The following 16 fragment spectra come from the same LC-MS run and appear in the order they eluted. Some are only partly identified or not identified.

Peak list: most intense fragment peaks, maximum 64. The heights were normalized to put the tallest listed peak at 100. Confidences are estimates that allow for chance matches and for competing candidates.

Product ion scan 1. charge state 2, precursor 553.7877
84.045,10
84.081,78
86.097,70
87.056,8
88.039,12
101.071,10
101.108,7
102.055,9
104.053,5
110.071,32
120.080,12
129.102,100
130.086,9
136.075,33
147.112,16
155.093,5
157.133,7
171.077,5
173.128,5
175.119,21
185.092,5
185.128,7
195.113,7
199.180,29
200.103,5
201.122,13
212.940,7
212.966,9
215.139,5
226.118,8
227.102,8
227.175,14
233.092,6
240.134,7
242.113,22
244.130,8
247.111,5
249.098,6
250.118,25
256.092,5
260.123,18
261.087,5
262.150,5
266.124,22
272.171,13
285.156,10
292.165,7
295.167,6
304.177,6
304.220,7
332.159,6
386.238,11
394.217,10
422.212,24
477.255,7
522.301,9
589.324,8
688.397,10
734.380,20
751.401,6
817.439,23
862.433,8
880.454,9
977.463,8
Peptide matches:
1. KDQPDFISR with an M+1 precursor (fairly high, 90%)
Modified residues: none | Organism: Callithrix jacchus
Interpreted peaks: 84.045 imm. Q-NH3, 84.081 imm. K-NH3, 86.097 imm. L/I, 88.039 imm. D, 101.071 imm. Q, 101.108 a1, 120.080 imm. F, 175.119 y1, 226.118 b2-H2O, 227.102 b2-NH3, 244.130 b2, 262.150 y2, 522.301 y4, 734.380 y6, 862.433 y7, 977.463 y8

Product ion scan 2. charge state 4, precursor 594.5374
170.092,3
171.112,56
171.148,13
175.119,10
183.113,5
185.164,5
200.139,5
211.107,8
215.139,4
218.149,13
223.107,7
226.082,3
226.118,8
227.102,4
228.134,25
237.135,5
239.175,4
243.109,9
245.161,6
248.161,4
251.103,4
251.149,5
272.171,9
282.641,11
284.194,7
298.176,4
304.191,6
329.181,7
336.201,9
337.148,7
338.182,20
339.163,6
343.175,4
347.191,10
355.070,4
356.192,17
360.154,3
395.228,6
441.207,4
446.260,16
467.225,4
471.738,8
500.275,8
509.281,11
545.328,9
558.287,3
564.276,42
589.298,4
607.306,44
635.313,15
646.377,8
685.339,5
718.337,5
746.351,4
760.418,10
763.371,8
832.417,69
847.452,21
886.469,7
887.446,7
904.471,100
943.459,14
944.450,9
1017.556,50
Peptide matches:
1. VVHLYRN[Deamidated]GKDQDGEQAPEYR (medium, 75%)
Interpreted peaks: 171.148 a2, 175.119 y1, 282.641 y4++, 336.201 b3, 338.182 y2, 467.225 y3, 564.276 y4, 635.313 y5, 746.351 y6-NH3, 763.371 y6

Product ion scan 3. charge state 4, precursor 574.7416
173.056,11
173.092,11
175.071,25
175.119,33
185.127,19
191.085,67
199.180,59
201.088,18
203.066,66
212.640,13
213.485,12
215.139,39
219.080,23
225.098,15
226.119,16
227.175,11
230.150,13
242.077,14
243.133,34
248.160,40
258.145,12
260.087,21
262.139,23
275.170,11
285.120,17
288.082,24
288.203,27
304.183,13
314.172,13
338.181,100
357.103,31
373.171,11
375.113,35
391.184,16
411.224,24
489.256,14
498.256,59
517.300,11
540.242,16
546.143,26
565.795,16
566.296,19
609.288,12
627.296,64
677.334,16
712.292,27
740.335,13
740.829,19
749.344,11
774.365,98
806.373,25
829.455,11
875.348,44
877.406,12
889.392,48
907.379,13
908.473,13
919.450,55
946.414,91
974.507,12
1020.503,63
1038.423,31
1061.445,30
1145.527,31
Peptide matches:
1. SMESN[Deamidated]GRPASTHYYGDSDYR with an M+2 precursor (fairly high, 85%)
Modified residues: deamidation on N5 | Organism: Callithrix jacchus
Interpreted peaks: 175.119 y1, 191.085 a2, 219.080 b2, 338.181 y2, 540.242 y4, 712.292 y6, 875.348 y7, 1038.423 y8

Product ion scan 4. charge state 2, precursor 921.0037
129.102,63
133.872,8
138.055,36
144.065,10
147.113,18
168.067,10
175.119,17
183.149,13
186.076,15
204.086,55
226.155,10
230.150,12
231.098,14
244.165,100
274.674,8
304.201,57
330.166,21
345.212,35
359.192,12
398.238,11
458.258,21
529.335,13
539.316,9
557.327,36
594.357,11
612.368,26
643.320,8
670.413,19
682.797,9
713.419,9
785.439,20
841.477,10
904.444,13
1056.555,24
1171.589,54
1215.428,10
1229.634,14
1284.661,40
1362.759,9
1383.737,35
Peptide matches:
1. KTEVVIN[Deamidated]SQQTPVATPK (high, 99%)
Modified residues: deamidation on N7 | Organism: Callithrix jacchus
Interpreted peaks: 129.102 y1-H2O, 147.113 y1, 226.155 y2-H2O, 230.150 b2, 231.098 int. TE, 244.165 y2, 330.166 int. TEV, 345.212 y3, 359.192 b3, 398.238 y4-H2O, 458.258 b4, 529.335 a5, 539.316 b5-H2O, 557.327 b5, 594.357 y6-H2O, 612.368 y6, 670.413 b6, 713.419 y7, 785.439 b7, 841.477 y8, 1056.555 y10, 1171.589 y11, 1229.634 b11, 1284.661 y12, 1383.737 y13

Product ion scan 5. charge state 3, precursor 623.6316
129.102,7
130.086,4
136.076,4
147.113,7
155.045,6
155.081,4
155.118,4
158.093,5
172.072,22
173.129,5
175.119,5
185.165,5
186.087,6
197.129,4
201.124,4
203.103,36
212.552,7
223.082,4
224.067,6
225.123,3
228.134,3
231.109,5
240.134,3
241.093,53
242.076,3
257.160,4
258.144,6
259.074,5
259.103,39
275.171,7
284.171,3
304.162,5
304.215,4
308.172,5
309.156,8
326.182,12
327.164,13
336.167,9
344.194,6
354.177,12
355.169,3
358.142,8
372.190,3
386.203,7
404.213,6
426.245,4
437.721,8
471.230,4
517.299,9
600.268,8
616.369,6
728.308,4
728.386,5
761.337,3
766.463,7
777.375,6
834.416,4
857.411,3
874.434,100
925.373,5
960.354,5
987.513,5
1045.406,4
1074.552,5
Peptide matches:
1. ERPPSC[Carboxymethyl]C[Carboxymethyl]AAAGALLQHK with an M+1 precursor (medium, 65%)
Interpreted peaks: 129.102 y1-H2O, 130.086 y1-NH3, 147.113 y1, 284.171 y2, 728.308 b6, 766.463 y7, 960.354 b8

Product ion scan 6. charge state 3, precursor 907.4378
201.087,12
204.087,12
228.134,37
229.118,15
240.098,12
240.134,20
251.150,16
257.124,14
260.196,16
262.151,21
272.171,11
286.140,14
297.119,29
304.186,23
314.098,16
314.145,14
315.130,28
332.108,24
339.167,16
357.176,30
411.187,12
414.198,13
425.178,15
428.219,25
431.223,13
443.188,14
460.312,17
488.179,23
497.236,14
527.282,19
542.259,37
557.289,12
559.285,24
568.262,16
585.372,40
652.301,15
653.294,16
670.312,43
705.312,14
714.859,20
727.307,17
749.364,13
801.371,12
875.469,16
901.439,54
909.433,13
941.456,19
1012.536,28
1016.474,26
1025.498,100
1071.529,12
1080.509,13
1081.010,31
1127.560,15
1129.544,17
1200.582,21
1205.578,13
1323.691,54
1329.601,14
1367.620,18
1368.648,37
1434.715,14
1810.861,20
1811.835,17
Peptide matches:
1. AGVEGQQPAAPTC[Carboxymethyl]QPVDHAQSESLLK with an M+1 precursor (high, 99%)
Modified residues: carboxymethylation on C13 | Organism: Callithrix jacchus
Interpreted peaks: 228.134 b3, 229.118 int. VE, 240.134 int. PAA, 257.124 int. QQ, 260.196 y2, 286.140 int. GVE, 297.119 int. EGQ-H2O, 314.145 int. GQQ, 315.130 int. EGQ, 339.167 b4-H2O, 357.176 b4, 414.198 b5, 443.188 int. EGQQ, 460.312 y4, 488.179 int. PTC[Carboxymethyl]Q, 542.259 b6, 652.301 b7-H2O, 653.294 b7-NH3, 670.312 b7, 749.364 b8-H2O, 875.469 y8, 901.439 prec-NH3+++, 909.433 b10, 941.456 y17++, 1012.536 y9, 1016.474 y19-H2O++, 1025.498 y19++, 1080.509 y20-H2O++, 1081.010 y20-NH3++, 1127.560 y10, 1323.691 y12, 1434.715 y13-NH3, 1810.861 y16

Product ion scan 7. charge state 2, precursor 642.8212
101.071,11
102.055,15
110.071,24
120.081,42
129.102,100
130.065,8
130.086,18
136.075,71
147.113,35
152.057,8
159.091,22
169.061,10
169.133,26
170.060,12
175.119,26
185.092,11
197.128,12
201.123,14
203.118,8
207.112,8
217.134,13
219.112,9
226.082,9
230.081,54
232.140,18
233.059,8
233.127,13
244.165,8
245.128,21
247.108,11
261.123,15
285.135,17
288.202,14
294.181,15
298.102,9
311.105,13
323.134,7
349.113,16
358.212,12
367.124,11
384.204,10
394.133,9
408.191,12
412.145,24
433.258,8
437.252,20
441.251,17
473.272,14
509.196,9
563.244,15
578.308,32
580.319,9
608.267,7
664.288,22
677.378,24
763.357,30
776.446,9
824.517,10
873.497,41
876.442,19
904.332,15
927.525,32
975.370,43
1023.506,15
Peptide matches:
1. YPFIVTSEDGR with an M+1 precursor (high, 99%)
Modified residues: none | Organism: Callithrix jacchus
Interpreted peaks: 102.055 imm. E, 120.081 imm. F, 136.075 imm. Y, 175.119 y1, 232.140 y2, 233.127 a2, 261.123 b2, 358.212 int. PFI, 408.191 b3, 563.244 y5, 664.288 y6, 763.357 y7, 876.442 y8, 1023.506 y9

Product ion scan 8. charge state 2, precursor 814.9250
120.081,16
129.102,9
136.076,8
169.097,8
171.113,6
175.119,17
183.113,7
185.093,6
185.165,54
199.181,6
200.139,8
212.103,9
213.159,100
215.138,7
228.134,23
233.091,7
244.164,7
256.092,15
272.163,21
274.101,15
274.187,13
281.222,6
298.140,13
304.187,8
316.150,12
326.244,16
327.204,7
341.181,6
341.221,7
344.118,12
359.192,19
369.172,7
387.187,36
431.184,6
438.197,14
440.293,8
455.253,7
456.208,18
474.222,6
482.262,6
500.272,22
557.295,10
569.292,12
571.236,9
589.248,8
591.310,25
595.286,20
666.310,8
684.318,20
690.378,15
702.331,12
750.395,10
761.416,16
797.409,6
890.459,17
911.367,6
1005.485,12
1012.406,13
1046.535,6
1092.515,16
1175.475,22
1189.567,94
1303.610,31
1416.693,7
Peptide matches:
1. VLINPSDEAVSTEVR (high, 99%)
Modified residues: none | Organism: Mus musculus
Interpreted peaks: 171.113 int. AV, 175.119 y1, 185.093 int. PS, 185.165 a2, 200.139 int. IN-CO, 212.103 int. NP, 213.159 b2, 228.134 int. IN, 274.187 y2, 326.244 b3, 341.221 int. LIN, 359.192 int. AVST, 387.187 int. EAVS, 591.310 y5, 595.286 y11++, 690.378 y6, 761.416 y7, 890.459 y8, 1005.485 y9, 1092.515 y10, 1189.567 y11, 1303.610 y12, 1416.693 y13

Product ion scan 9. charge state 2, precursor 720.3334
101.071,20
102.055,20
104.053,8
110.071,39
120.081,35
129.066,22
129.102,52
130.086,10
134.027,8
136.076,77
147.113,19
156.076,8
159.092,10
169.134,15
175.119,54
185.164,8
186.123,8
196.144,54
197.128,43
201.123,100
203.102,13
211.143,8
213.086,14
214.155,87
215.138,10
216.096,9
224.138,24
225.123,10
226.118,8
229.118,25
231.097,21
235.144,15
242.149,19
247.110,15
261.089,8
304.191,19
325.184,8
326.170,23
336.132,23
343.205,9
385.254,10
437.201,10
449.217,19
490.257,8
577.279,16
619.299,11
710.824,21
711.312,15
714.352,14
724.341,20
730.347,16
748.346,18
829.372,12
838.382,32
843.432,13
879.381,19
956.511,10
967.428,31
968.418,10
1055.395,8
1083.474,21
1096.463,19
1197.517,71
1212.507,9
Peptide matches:
1. QITEENFQLC[Carboxymethyl]R with an M+1 precursor (high, 99%)
Modified residues: carboxymethylation on C10
Interpreted peaks: 101.071 a1, 102.055 imm. E, 120.081 imm. F, 175.119 y1, 214.155 a2, 224.138 b2-H2O, 225.123 b2-NH3, 242.149 b2, 325.184 b3-H2O, 326.170 b3-NH3, 336.132 y2, 449.217 y3, 577.279 y4, 710.824 prec-H2O++, 711.312 prec-NH3++, 724.341 y5, 838.382 y6, 967.428 y7, 1096.463 y8, 1197.517 y9

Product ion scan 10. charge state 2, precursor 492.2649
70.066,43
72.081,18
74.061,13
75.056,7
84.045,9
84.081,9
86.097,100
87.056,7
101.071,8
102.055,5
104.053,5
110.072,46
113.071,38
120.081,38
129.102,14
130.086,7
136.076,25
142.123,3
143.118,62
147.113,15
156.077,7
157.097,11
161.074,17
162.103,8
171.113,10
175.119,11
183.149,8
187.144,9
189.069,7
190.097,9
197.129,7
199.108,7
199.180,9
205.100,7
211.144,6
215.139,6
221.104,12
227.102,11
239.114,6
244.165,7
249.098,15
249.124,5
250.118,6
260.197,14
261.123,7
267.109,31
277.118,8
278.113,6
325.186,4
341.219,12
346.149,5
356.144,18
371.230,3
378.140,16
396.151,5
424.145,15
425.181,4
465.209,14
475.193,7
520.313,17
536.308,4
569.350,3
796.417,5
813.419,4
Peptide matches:
1. GINYFEIK (low, 45%)
2. TFQAFELK (very low, 10%)
Interpreted peaks, taking the likeliest candidate: 84.045 imm. E-H2O, 84.081 imm. K-NH3, 86.097 imm. L/I, 87.056 imm. N, 102.055 imm. E, 120.081 imm. F, 129.102 y1-H2O, 130.086 y1-NH3, 136.076 imm. Y, 143.118 a2, 147.113 y1, 171.113 b2, 260.197 y2, 371.230 y3-H2O, 425.181 int. NYF, 536.308 y4, 813.419 y6

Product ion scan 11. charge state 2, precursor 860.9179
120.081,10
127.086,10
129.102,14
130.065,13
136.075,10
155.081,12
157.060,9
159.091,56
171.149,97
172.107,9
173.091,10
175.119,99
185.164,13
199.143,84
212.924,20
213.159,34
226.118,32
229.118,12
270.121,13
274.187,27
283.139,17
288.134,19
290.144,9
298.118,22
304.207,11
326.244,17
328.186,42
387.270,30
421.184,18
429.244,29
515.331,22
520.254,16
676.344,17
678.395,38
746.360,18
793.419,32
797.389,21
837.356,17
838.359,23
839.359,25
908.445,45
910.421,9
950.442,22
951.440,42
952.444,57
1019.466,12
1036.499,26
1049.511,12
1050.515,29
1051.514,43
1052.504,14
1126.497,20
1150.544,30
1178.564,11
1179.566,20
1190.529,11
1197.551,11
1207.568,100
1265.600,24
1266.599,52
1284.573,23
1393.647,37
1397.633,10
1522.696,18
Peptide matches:
1. VVEWGNQDDYQLVR (high, 99%)
Modified residues: none
Interpreted peaks: 136.075 imm. Y, 159.091 imm. W, 171.149 a2, 175.119 y1, 185.164 int. LV-CO, 199.143 b2, 213.159 int. LV, 229.118 int. VE, 274.187 y2, 328.186 b3, 387.270 y3, 515.331 y4, 678.395 y5, 793.419 y6, 908.445 y7, 1036.499 y8, 1150.544 y9, 1207.568 y10, 1393.647 y11, 1522.696 y12

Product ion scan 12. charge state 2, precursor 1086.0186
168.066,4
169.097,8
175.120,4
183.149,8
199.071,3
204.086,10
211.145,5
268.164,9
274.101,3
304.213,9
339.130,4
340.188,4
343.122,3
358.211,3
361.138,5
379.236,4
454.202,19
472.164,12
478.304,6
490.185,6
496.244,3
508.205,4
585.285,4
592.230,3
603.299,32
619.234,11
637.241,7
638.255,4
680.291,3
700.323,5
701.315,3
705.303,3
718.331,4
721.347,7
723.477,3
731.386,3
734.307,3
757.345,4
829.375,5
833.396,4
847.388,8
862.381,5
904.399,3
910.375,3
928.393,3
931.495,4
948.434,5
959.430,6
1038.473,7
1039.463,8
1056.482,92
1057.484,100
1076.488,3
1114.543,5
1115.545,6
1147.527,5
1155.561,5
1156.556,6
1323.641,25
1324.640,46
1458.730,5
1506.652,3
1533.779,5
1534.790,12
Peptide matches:
1. ESGTDFPIPAVPPGSDPETEK with an M+1 precursor (high, 99%)
Modified residues: none
Interpreted peaks: 169.097 int. PA, 183.149 int. PI-CO, 199.071 b2-H2O, 211.145 int. PI, 268.164 int. PAV, 274.101 b3, 358.211 int. FPI, 361.138 int. SGTD, 379.236 int. PIPA, 472.164 b5-H2O, 478.304 int. PIPAV, 490.185 b5, 585.285 y5-H2O, 603.299 y5, 619.234 b6-H2O, 637.241 b6, 700.323 y6-H2O, 718.331 y6, 734.307 b7, 829.375 b8-H2O, 847.388 b8, 862.381 y8, 959.430 y9, 1038.473 y10-H2O, 1039.463 y10-NH3, 1056.482 y10, 1057.484 y10 M+1, 1076.488 prec-H2O++, 1114.543 b11, 1115.545 b11 M+1, 1155.561 y11, 1156.556 y11 M+1, 1323.641 y13, 1324.640 y13 M+1, 1533.779 y15, 1534.790 y15 M+1

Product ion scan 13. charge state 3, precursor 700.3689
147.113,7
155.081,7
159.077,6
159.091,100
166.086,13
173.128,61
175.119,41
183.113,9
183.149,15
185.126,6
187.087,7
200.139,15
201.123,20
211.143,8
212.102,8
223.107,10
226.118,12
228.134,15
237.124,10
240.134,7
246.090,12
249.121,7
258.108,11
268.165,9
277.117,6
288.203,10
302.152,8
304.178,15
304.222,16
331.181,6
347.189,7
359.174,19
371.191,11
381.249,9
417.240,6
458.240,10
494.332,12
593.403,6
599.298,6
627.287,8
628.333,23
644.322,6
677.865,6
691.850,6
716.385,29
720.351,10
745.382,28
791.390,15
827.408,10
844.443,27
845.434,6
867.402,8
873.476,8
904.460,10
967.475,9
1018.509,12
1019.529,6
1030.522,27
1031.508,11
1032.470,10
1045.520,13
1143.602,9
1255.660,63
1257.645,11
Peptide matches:
1. SLWGGMLVPIGDKPSSIADR (fairly high, 90%)
Modified residues: none
Interpreted peaks: 159.091 imm. W, 173.128 a2, 175.119 y1, 183.113 b2-H2O, 183.149 int. PI-CO, 185.126 int. IA, 201.123 b2, 211.143 int. PI, 246.090 int. GGM, 268.165 int. PIG, 302.152 int. GML, 359.174 int. GGML, 628.333 y12++, 677.865 b13++, 745.382 b7, 844.443 b8, 873.476 y8, 1045.520 y10, 1255.660 y12

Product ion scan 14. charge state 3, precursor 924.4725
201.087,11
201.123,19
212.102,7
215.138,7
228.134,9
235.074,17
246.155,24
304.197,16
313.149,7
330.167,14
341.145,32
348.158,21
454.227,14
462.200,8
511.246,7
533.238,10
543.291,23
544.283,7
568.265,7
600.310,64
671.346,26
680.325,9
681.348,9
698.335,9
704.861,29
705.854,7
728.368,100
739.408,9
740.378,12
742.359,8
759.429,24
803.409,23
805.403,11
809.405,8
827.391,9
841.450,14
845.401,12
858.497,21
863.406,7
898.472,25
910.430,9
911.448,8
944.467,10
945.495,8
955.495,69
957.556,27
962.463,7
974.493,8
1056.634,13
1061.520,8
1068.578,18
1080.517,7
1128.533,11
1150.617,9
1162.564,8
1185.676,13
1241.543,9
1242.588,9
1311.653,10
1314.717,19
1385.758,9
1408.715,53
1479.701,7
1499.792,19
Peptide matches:
1. SIELDGTFVGAAEAPGGELGGLGAGPAEAR with an M+2 precursor (fairly high, 90%)
Modified residues: none | Organism: Callithrix jacchus
Interpreted peaks: 201.087 int. AE, 201.123 b2, 212.102 int. PGG, 228.134 int. VGA, 246.155 y2, 330.167 b3, 341.145 int. PGGE, 454.227 int. PGGEL, 543.291 y5, 600.310 y6, 671.346 y7, 698.335 b7-H2O, 704.861 y16++, 728.368 y8, 740.378 y17++, 841.450 y9, 845.401 b8-H2O, 863.406 b8, 898.472 y10, 944.467 b9-H2O, 955.495 y11, 1068.578 y12, 1311.653 y15, 1408.715 y16

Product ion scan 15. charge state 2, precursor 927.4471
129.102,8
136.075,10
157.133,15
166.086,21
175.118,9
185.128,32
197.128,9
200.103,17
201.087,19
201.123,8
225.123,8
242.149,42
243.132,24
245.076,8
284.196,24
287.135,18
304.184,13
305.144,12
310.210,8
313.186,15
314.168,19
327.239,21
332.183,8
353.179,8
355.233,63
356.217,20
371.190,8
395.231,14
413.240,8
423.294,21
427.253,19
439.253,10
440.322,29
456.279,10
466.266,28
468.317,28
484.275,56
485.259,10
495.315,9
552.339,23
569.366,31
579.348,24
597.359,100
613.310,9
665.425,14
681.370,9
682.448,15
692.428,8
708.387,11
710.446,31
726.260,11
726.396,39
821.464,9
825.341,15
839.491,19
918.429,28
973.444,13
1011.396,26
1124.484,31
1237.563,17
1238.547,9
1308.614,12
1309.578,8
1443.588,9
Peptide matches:
1. SNHEEEVADLLAQIQAS (fairly high, 85%)
Modified residues: none
Interpreted peaks: 287.135 y3-H2O, 305.144 y3, 726.260 b6, 825.341 b7, 918.429 prec-H2O++, 1011.396 b9, 1124.484 b10, 1237.563 b11, 1308.614 b12

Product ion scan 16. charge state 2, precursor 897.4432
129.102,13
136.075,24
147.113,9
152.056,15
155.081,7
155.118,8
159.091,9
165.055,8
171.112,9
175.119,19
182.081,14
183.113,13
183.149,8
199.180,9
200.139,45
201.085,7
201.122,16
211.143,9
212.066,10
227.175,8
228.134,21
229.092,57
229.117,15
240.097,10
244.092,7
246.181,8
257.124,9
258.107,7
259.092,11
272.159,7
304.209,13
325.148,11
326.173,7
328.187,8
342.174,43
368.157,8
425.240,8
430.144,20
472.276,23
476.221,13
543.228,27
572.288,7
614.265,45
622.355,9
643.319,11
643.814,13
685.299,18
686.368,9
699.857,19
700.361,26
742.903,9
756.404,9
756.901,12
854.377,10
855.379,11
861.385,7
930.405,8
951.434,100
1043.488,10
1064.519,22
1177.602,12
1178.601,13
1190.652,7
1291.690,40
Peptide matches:
1. NNLC[Carboxymethyl]PSGSN[Deamidated]IITNLFK (low, 45%)
Interpreted peaks: 129.102 y1-H2O, 147.113 y1, 212.066 b2-NH3, 229.092 b2, 325.148 b3-NH3, 342.174 b3, 622.355 y5, 1177.602 y11-NH3, 1178.601 y11-NH3 M+1, 1291.690 y12

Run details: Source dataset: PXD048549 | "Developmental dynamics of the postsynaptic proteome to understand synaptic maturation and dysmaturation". The study covers Callithrix jacchus and Mus musculus. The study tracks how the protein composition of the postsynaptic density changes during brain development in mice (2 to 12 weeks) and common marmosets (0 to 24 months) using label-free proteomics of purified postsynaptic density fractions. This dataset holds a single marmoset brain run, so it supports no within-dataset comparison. The sample: health: normal; time: adult; extract: postsynaptic density fraction. Enzyme used for proteolysis: trypsin. For these measurements the instrument was Q Exactive HF-X and fragmentation was done by HCD.